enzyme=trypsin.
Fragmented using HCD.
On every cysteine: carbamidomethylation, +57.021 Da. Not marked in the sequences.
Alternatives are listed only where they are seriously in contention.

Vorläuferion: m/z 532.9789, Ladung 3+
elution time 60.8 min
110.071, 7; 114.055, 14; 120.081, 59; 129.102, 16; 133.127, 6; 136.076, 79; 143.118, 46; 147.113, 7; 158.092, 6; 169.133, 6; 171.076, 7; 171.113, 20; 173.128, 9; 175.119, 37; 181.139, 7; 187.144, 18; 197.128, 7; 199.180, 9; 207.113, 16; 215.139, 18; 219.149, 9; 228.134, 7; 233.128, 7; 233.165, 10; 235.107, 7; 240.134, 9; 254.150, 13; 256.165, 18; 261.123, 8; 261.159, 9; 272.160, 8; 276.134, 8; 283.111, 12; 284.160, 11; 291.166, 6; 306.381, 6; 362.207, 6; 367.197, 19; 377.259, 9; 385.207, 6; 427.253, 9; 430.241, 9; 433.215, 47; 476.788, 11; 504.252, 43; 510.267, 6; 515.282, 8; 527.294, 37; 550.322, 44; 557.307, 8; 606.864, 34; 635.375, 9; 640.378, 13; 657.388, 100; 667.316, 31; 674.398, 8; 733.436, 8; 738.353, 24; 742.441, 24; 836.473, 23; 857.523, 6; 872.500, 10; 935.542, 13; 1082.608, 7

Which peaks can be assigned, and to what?
175.119 y1 +R; 430.241 y4 +PSA; 527.294 y5 +P; 640.378 y6 +L; 427.253 y8 2+ +GR; 476.788 y9 2+ +V; 550.322 y10 2+ +F; 606.864 y11 2+ +L; 657.388 y12 2+ +T; 742.441 y14 2+ +GL; 114.055 b1 +[+42.0106]-A; 171.076 b2 +G; 284.160 b3 +L; 385.207 b4 +T; 158.092 y1-NH3; 207.113 y4-NH3 2+; 510.267 y5-NH3; 836.473 y8-NH3; 935.542 y9-NH3; 1082.608 y10-NH3; 733.436 y14-H2O 2+; 367.197 b4-H2O; 256.165 a3; 143.118 internal-GL-CO; 171.113 internal-GL; 187.144 internal-LT-CO; 197.128 internal-LT-H2O; 215.139 internal-LT; 233.165 internal-LF-CO; 254.150 internal-GLT-H2O; 261.159 internal-LF; 272.160 internal-GLT; 362.207 internal-TLF; 120.081 F immonium

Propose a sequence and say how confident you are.
[+42.0106]-AGLTLFVGRLPPSAR [0.99]